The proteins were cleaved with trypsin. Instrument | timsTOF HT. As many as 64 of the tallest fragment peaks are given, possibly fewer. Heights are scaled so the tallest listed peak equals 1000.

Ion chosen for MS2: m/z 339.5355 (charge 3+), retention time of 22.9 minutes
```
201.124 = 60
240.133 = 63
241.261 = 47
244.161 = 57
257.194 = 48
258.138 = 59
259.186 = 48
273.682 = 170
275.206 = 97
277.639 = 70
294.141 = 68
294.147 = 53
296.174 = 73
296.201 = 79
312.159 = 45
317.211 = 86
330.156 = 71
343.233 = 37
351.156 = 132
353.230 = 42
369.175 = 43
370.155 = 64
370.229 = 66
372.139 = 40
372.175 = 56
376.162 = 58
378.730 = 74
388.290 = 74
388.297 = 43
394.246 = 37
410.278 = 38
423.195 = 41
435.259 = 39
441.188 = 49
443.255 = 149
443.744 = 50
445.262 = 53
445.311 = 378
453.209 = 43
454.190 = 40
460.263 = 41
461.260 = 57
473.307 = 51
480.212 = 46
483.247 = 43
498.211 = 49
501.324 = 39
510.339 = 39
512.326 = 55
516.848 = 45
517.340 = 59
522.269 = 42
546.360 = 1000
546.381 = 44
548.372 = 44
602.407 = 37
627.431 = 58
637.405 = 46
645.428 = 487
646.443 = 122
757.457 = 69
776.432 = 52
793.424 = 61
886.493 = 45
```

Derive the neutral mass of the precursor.
1015.585 Da, which is the difference m/z − 1.00728 multiplied by 3.

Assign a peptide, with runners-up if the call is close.
LEEVTGLKK (confidence 95%)

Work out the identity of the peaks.
275.206 [y2]; 388.290 [y3]; 445.311 [y4]; 546.360 [y5]; 273.682 [y5(2+)]; 645.428 [y6]; 372.175 [b3]; 257.194 [y2-18]; 378.730 [y7-18(2+)]; 443.255 [y8-18(2+)]; 443.744 [y8-17(2+)]; 201.124 [int(VT)]

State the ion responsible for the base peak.
m/z 546.360 represents y5, namely the last 5 residues (TGLKK), charge 1+.

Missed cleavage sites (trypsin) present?
n = 1; after K8.

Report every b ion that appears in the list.
b3.